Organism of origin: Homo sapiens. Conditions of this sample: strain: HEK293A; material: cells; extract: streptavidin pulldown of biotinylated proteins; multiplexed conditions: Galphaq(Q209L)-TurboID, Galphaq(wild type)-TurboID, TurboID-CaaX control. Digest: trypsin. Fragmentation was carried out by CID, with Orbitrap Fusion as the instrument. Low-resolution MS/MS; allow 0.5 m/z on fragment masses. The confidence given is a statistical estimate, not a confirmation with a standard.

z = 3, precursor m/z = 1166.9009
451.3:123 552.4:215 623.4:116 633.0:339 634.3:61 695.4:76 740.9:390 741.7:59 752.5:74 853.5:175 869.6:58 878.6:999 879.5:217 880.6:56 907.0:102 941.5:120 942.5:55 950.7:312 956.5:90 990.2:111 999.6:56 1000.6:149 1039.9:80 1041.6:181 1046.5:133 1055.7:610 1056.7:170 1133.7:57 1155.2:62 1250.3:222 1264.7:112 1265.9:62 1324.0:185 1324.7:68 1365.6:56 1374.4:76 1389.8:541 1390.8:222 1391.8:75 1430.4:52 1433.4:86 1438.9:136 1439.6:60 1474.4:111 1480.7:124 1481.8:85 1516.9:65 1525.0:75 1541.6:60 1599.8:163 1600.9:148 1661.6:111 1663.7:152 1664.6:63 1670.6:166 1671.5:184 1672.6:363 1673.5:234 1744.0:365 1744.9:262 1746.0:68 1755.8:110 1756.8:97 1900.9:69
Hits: {"[+304.2071]-LSEERTEDTDC[+57.0215]DGSPLPEYFTEATK[+304.2071]": "near certain"}
Modified residues: a TMTpro tag on the N-terminus, carbamidomethylation on C11 and a TMTpro tag on K25 | Elemental formula: C137[13C]14H234N32[15N]4O56S | Calculated monoisotopic mass: 3497.6641 Da | Intensity explained: 72% | Backbone bonds with an ion: 14 of 24 | Protein match: Tyrosine-protein phosphatase non-receptor type 13 (PTPN13, Q12923) | Protein positions: 2094-2118 | Order not shown by the fragments: S2-E3, E4-D8, T9-D10, C11-D12, P15-L16, P17-Y19
What each peak is: 451.3 (y1), 552.4 (y2), 623.4 (y3), 752.5 (y4), 853.5 (y5), 1000.6 (y6), 1389.8 (y9), 695.4 (y9 2+), 1599.8 (y11), 1744.0 (y13), 1433.4 (y22 2+), 1541.6 (y24 2+), 634.3 (b3), 1264.7 (b8), 633.0 (b8 2+), 1480.7 (b10), 740.9 (b10 2+), 1755.8 (b12), 878.6 (b12 2+), 907.0 (b13 2+), 950.7 (b14 2+), 1055.7 (b16 2+), 1250.3 (b19 2+), 1324.0 (b20 2+), 1374.4 (b21 2+), 1438.9 (b22 2+), 1474.4 (b23 2+), 1525.0 (b24 2+), 869.6 (b12-H2O 2+), 941.5 (b14-H2O 2+), 990.2 (b15-H2O 2+), 1046.5 (b16-H2O 2+), 1265.9 (b8 13C), 1390.8 (y9 13C), 1481.8 (b10 13C), 1600.9 (y11 13C), 1744.9 (y13 13C), 1756.8 (b12 13C)